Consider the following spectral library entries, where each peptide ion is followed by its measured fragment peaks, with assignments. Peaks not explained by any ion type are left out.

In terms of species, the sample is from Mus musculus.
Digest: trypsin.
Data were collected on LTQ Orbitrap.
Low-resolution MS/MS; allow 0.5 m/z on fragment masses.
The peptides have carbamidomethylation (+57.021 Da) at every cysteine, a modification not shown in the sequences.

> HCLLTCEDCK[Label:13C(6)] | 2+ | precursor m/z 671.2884
298.1 = 25 [b2], 313.2 = 20 [y2], 393.3 = 22 [b3-H2O or b6²⁺], 607.4 = 11 [b5-H2O], 625.6 = 62 [b5],
717.3 = 16 [y5], 818.6 = 26 [y6], 914.3 = 14 [b7 or y7-NH3], 931.5 = 22 [y7], 1029.5 = 100 [b8],
1044.4 = 68 [y8], 1189.5 = 23 [b9]
Chance of being right: 99%

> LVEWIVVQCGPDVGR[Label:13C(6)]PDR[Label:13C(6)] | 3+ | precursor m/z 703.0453
462.3 = 12 [y8²⁺], 490.8 = 18 [y9²⁺], 528.2 = 9 [b4], 570.9 = 44 [y10²⁺], 626.0 = 13 [y11-H2O²⁺],
634.9 = 8 [y11²⁺], 684.4 = 59 [y12²⁺], 733.7 = 50 [y13²⁺], 740.3 = 13 [b6], 741.5 = 5 [b6 iso1],
790.6 = 41 [y14²⁺], 883.3 = 15 [y15²⁺], 948.3 = 100 [y16²⁺], 967.5 = 7 [b8]
Chance of being right: 99%